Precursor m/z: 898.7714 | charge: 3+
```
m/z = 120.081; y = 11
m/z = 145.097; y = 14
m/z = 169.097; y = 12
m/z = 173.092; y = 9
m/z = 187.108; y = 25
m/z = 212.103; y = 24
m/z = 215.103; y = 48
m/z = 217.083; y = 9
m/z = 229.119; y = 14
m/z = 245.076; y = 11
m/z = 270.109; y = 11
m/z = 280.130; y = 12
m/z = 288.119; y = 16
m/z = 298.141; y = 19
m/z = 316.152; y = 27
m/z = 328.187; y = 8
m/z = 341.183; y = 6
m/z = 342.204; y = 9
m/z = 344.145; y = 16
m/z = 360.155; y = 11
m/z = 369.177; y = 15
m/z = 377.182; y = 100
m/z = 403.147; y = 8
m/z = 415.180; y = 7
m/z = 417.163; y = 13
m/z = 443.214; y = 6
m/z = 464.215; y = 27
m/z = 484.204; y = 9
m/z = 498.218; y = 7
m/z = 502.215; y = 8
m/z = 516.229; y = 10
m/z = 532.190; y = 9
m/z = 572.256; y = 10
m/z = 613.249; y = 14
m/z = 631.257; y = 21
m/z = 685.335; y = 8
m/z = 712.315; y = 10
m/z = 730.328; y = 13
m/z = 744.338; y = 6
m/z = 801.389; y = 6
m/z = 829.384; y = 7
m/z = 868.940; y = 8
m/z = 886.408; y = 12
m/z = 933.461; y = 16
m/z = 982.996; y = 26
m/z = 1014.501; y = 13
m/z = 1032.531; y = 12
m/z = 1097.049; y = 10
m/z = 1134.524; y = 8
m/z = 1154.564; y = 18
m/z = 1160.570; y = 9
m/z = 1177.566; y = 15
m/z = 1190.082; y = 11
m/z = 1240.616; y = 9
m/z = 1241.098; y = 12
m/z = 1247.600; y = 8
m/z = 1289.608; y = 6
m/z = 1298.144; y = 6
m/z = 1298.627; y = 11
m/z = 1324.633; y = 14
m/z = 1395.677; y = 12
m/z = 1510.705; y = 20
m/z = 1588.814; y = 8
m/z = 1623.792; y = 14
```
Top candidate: VDTADEVVEIIDAFYKGHDLSPNF
Match confidence: firm
Elemental formula: C122H180N28O41 | Mass error: +2.3 ppm | Cleavages seen: 18 of 23 | From protein: Cytokinin riboside 5'-monophosphate phosphoribohydrolase (Celly_2781, F0RB21) | Protein's organism: Cellulophaga lytica | Measured neutral mass: 2693.292 Da | Peptide ends: one end was not made by the enzyme | Order not fixed by the main ion series: V1-D2, V8-E9, H18-L20, N23-F24
Matched peaks: Imm-F 120.081, internal-TA-CO 145.097, internal-TA 173.092, a2 187.108, internal-PN 212.103, b2 215.103, internal-DT 217.083, internal-EV 229.119, internal-DE 245.076, internal-DTA-H2O 270.109, y2 280.130, internal-DTA 288.119, b3-H2O 298.141, b3 316.152, internal-EVV 328.187, internal-VEI 342.204, internal-DEV 344.145, y3-NH3 360.155, b4-H2O 369.177, y3 377.182, internal-DTAD 403.147, internal-ADEV 415.180, internal-TADE 417.163, internal-DEVV 443.214, y4 464.215, b5-H2O 484.204, b5 502.215, b6-H2O 613.249, b6 631.257, b7-H2O 712.315, b7 730.328, y15 2+ 868.940, y8 886.408, b17 2+ 933.461, y17 2+ 982.996, y9 1014.501, y18 2+ 1032.531, y19 2+ 1097.049, y20 2+ 1154.564, y10 1177.566, y21 2+ 1190.082, y22 2+ 1240.616, y23-NH3 2+ 1289.608, y11 1324.633, y12 1395.677, y13 1510.705, y14 1623.792

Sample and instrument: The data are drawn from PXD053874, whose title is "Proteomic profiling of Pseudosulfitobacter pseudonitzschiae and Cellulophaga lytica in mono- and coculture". Organisms in this study: Cellulophaga lytica and Pseudosulfitobacter pseudonitzschiae. The sample: material: cells from agar colonies; medium: RMAR agar (1.2% agar). Protease: trypsin. The peptide ions were fragmented by HCD; the mass spectrometer was Orbitrap Exploris 480.